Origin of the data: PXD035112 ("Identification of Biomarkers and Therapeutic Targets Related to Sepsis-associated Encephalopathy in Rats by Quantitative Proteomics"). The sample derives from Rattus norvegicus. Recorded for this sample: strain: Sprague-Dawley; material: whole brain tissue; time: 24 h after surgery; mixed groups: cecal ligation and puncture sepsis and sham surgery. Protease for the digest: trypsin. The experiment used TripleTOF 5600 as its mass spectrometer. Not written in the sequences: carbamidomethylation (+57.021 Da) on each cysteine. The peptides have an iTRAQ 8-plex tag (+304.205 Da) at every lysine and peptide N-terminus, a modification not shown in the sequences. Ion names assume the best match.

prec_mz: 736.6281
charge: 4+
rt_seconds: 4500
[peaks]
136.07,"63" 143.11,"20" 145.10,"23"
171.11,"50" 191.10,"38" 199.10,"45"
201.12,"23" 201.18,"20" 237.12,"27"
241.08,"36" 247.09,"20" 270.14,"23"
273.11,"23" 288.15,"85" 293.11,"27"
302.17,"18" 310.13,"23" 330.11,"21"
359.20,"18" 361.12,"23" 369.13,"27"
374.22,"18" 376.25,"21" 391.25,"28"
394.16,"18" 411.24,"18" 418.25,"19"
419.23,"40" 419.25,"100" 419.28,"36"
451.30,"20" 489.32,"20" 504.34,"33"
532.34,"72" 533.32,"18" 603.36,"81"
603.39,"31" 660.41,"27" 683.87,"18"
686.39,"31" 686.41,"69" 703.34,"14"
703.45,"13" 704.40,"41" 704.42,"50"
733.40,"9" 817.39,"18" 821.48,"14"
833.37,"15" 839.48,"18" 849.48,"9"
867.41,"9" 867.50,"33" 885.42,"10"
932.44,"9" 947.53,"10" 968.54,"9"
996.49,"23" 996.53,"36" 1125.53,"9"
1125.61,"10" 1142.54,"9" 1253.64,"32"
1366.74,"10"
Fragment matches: 136.07 (immonium Y) | 270.14 (y3-H2O) | 361.12 (int. NMD) | 394.16 (int. TYE) | 419.23 (int. LFGT) | 419.25 (b1) | 504.34 (a2) | 532.34 (b2) | 603.39 (b3) | 686.41 (b4-H2O) | 704.42 (b4) | 849.48 (b5-H2O) | 867.50 (b5) | 968.54 (a6) | 996.53 (b6) | 1253.64 (b8) | 1366.74 (b9)
Plausible peptides: {"NIATYEEQLVALFGTNMDIVEPTA": "very likely"}
Mods: only the fixed ones | Chemical formula: C124[13C]7H207N30[15N]O43S | Matched intensity: 37% | From protein: cAMP-dependent protein kinase type II-beta regulatory subunit (Prkar2b, P12369) | Neutral mass: 2942.483 Da | Order taken from the database: E7-Q8, V10-A24